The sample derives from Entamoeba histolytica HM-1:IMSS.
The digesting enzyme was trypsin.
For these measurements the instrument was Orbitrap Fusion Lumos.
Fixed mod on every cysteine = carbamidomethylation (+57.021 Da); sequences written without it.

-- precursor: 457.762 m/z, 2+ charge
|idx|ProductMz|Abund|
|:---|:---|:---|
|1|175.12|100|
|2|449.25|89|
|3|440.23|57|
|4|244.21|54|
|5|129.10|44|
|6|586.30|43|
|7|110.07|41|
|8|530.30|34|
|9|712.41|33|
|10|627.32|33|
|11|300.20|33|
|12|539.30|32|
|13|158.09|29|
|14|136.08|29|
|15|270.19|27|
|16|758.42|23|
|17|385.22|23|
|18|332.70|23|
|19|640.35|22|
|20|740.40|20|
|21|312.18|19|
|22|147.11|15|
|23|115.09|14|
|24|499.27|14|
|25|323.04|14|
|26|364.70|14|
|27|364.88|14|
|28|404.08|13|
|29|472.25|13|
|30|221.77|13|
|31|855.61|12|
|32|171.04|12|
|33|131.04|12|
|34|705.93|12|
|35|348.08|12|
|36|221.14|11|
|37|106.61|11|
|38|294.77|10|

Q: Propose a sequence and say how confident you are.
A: {"RLDNQIR": "confident"}

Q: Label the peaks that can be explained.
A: 158.09 (y1-NH3), 175.12 (y1), 270.19 (b2), 385.22 (b3), 449.25 (precursor-NH3^2), 499.27 (b4), 530.30 (y4), 627.32 (b5), 712.41 (a6), 740.40 (b6), 758.42 (y6)